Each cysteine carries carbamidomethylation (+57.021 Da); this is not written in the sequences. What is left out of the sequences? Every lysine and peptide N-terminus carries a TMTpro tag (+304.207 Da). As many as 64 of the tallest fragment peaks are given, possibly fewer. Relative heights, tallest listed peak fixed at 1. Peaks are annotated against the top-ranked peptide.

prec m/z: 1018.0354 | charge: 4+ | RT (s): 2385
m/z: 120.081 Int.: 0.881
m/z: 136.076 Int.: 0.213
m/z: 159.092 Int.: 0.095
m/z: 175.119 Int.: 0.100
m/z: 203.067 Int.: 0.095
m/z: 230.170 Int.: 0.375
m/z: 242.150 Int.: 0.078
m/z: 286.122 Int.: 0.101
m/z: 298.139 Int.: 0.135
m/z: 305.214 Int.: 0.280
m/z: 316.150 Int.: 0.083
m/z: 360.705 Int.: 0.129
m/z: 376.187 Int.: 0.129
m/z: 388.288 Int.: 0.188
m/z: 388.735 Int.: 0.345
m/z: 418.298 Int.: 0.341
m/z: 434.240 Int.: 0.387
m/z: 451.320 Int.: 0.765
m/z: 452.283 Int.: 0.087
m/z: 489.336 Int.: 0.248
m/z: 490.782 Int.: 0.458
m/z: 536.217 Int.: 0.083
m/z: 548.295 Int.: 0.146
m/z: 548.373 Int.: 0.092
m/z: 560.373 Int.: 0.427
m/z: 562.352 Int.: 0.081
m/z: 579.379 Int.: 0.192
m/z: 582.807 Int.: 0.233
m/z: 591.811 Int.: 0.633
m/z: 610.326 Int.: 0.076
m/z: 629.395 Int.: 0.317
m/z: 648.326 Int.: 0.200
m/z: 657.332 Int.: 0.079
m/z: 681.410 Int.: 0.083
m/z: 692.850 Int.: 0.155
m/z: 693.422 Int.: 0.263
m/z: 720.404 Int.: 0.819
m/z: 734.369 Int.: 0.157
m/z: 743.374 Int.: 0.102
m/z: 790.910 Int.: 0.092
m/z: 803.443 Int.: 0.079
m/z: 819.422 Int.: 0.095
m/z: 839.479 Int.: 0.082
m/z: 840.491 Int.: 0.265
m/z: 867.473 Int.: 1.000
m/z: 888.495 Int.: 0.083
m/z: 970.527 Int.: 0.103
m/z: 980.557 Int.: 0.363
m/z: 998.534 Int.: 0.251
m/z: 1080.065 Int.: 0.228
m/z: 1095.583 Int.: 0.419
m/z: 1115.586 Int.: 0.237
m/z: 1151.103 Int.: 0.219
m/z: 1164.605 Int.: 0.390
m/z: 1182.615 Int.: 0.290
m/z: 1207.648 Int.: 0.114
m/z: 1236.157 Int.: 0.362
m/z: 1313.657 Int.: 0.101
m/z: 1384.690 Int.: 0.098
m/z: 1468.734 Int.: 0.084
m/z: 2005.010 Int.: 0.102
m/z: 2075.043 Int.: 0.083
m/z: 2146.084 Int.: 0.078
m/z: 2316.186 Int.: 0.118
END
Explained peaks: y1 451.32, y2 579.38, y3 693.42, y4 840.49, y10++ 803.44, y12++ 888.50, y14++ 998.53, y15++ 1080.07, y16++ 1115.59, y17++ 1151.10, y18++ 1207.65, y19++ 1236.16, b1 418.30, b2 489.34, b3 560.37, b4 720.40, b5 867.47, b6 980.56, b7 1095.58, b8 1182.62, b9 1313.66, b10 1384.69, y2-NH3 562.35, b8-H2O 1164.61, a5 839.48, internal DS 203.07, internal GLA 242.15, internal LDS-H2O 298.14, internal LDS 316.15, internal FLD 376.19, internal CFLD 536.22, Imm-F 120.08, Imm-Y 136.08, intact tag 305.21
Top hit: LAACFLDSMATLGLAAYGYGIRYEFGIFNQK
Estimated confidence: 99%
Modified residues: only the fixed ones
Elemental formula: C176[13C]14H288N40[15N]4O50S2
Calculated mass: 4068.1138 Da
Mass error: -0.3 ppm
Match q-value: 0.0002
Observed mass: 4068.112 Da

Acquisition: The sample originates from Mus musculus. Sample conditions: strain: C57BL/6J; material: embryonic heart ventricle; time: embryonic day 15.5; multiplexed genotypes: wild type and homozygous Actn2 p.Met228Thr (6 each). Digestion: trypsin. Note that the instrument was Q Exactive HF.